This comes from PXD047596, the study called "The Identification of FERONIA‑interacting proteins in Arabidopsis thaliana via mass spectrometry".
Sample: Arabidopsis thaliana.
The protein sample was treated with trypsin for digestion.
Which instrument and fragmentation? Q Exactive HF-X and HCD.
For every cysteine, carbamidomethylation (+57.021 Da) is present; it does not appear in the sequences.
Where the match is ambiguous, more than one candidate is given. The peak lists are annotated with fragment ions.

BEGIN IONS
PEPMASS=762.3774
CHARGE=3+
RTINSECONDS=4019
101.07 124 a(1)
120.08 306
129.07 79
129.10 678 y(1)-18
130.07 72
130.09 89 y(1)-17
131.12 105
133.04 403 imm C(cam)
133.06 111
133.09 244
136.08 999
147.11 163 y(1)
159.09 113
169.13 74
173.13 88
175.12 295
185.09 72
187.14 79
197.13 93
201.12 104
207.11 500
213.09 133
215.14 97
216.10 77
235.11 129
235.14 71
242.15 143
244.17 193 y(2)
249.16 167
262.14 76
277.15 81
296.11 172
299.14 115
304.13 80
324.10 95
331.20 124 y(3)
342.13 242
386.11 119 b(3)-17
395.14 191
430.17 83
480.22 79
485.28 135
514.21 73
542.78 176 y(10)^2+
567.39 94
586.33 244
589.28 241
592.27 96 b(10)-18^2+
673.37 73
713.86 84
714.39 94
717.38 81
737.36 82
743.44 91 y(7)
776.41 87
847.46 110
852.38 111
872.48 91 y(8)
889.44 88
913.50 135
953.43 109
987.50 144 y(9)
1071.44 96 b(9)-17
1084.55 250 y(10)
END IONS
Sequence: QCNLDKDVDLPDEGLELSPK
Assignment confidence: high
Chemical formula: C96H157N25O37S; Monoisotopic mass: 2284.0893 Da; Matched intensity: 28%